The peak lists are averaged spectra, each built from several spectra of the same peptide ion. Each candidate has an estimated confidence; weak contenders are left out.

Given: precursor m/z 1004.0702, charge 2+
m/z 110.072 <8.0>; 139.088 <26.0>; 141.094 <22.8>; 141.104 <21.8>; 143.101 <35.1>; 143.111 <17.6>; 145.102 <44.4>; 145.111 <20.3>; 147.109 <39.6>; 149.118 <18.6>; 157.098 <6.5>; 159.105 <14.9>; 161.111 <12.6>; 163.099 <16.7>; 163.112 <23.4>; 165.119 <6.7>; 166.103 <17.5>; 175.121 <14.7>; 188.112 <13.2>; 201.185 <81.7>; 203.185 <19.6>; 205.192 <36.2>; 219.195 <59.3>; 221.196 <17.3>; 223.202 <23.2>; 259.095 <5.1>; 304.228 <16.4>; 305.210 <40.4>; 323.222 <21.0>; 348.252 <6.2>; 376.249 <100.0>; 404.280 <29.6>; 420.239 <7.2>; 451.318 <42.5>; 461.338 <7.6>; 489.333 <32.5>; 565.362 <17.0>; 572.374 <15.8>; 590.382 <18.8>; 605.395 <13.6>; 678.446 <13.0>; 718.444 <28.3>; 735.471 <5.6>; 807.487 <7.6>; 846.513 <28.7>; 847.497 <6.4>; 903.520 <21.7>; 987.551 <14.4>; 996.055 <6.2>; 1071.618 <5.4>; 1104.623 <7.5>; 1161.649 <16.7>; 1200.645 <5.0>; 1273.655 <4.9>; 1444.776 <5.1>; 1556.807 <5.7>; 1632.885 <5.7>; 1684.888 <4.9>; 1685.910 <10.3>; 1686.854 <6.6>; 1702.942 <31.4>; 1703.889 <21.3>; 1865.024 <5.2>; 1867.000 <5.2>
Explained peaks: 451.32: y1; 565.36: y2; 678.45: y3; 807.49: y4; 1104.62: y7; 1161.65: y8; 376.25: b1; 489.33: b2; 590.38: b3; 718.44: b4; 903.52: b6; 1071.62: b8; 1200.65: b9; 1556.81: b12; 572.37: b3-H2O; 348.25: a1; 461.34: a2; 305.21: tag ion
ID: [iTRAQ8plex]-ALTQQGPAEELNK[iTRAQ8plex], 99%
Modified residues: an iTRAQ 8-plex tag on the N-terminus and an iTRAQ 8-plex tag on K13 | Molecular formula: C73[13C]14H147N23[15N]2O28 | Theoretical neutral mass: 2006.1258 Da | Share of listed intensity explained: 31% | Bond coverage: 11 of 12 | Protein's organism: Escherichia coli

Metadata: The material is from Escherichia coli. Fragmentation | HCD.